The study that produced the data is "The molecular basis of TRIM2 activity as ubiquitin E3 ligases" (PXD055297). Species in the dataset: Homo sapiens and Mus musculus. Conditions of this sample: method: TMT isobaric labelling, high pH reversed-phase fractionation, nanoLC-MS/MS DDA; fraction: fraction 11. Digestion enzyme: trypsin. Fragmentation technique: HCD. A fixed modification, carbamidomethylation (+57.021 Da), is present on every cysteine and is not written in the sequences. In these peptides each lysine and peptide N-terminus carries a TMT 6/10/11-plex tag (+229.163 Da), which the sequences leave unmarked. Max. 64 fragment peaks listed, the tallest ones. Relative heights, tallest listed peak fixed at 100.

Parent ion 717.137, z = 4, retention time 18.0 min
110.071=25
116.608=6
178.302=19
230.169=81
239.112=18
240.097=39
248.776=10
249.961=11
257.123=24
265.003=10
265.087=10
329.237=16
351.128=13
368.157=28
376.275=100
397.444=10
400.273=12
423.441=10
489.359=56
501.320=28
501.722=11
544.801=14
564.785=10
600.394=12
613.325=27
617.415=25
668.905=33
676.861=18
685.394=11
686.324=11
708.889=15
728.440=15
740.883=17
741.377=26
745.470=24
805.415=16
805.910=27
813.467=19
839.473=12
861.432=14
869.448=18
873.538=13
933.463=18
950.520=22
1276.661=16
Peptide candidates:
#1 VATPSQHHHQQQQQQQQQIK: 99%
PTMs: only the fixed ones
Chemical formula: C116[13C]8H199N39[15N]2O37
Share of listed intensity explained: 52%
Cleavages seen: 12 of 19
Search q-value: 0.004
Organism: Mus musculus
Peptide ends: one end was not made by the enzyme
Stretches of unproven order: P4-Q6, H8-Q10
Peaks accounted for:
ion	m/z
y1	376.275
whole tag	230.169
y2	489.359
b3	501.320
immonium H	110.071
y3	617.415
y4	745.470
internal QQ	257.123
b7	950.520
b6	813.467
b10^2+	676.861
b11^2+	740.883
b1	329.237
y4-17	728.440
y5	873.538
b2	400.273
y3-17	600.394